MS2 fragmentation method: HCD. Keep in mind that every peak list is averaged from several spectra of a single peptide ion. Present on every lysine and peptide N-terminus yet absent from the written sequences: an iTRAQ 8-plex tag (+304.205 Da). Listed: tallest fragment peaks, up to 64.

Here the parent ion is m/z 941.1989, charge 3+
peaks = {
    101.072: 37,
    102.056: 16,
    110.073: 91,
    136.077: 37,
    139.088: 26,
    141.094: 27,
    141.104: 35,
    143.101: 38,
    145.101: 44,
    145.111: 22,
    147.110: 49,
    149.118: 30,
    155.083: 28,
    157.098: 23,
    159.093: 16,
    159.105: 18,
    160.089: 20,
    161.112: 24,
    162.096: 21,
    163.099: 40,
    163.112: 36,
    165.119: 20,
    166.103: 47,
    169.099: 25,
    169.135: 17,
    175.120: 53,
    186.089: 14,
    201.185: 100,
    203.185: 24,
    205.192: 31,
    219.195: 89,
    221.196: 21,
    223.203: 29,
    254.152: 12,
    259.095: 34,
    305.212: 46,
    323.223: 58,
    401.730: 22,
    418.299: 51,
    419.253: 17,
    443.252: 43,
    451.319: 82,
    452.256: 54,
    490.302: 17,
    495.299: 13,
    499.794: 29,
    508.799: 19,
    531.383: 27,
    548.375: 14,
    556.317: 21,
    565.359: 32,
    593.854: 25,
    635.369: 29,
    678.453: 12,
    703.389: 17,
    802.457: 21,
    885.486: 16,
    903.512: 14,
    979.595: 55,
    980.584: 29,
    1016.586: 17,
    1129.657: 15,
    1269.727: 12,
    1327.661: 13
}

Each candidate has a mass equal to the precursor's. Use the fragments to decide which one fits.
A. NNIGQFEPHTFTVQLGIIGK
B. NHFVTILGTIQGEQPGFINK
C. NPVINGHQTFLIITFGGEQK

It's B: NHFVTILGTIQGEQPGFINK.

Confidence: very high, 99%
Annotated peaks:
| m/z | ion |
|---|---|
| 101.072 | imm. Q |
| 102.056 | imm. E |
| 110.073 | imm. H |
| 305.212 | cleaved tag |
| 401.730 | b4^2 |
| 419.253 | b1 |
| 443.252 | b5-H2O^2 |
| 451.319 | y1 |
| 452.256 | b5^2 |
| 490.302 | y6^2 |
| 499.794 | b6-H2O^2 |
| 508.799 | b6^2 |
| 556.317 | b2 |
| 565.359 | y2 |
| 593.854 | b8^2 |
| 635.369 | b9-H2O^2 |
| 678.453 | y3 |
| 703.389 | b3 |
| 802.457 | b4 |
| 885.486 | b5-H2O |
| 903.512 | b5 |
| 979.595 | y6 |
| 980.584 | y6 iso1 |
| 1016.586 | b6 |
| 1129.657 | b7 |
| 1269.727 | b9-H2O |